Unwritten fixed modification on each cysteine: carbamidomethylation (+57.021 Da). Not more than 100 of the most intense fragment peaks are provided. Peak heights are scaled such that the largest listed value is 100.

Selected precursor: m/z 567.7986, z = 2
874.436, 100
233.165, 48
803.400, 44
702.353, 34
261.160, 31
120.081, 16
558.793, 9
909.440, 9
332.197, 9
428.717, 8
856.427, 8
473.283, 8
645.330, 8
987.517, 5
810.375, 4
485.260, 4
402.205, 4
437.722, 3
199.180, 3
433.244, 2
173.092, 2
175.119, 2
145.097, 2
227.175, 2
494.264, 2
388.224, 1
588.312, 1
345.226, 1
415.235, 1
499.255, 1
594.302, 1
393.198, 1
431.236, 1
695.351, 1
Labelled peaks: y1 +R (175.12); y3 +GL (345.23); y4 +Q (473.28); y5 +D (588.31); y6 +G (645.33); y7 +G (702.35); y8 +T (803.40); y8²⁺ (402.21); y9 +A (874.44); y9²⁺ (437.72); y10 +L (987.52); y10²⁺ (494.26); b2 +FL (261.16); b3 +A (332.20); b4 +T (433.24); y8-H2O²⁺ (393.20); y9-H2O (856.43); y9-H2O²⁺ (428.72); y10-H2O²⁺ (485.26); b4-H2O (415.24); a2 (233.17); precursor-H2O²⁺ (558.79); internal AT-CO (145.10); internal AT (173.09); imm(F) (120.08)
Assignment: FLATGGDQGLR
Probability correct: 0.99
PTMs: none; Calculated monoisotopic mass: 1133.5829 Da; Matched intensity: 94%; Bond coverage: 9 of 10; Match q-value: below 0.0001; Source protein: NADH-quinone oxidoreductase subunit 1 (nqo1, A0A0D8FWY3); Protein's organism: Ferrimicrobium acidiphilum; Observed mass: 1133.583 Da; Order not fixed by the main ion series: G9-L10

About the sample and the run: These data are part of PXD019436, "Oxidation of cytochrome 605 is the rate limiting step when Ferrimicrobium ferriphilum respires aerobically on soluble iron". Sampled organism(s): Ferrimicrobium acidiphilum DSM 19497. Experimental condition: strain: DSM 19497; material: cells. Digestion enzyme: trypsin. Precursors were fragmented using HCD; instrument: Orbitrap Fusion.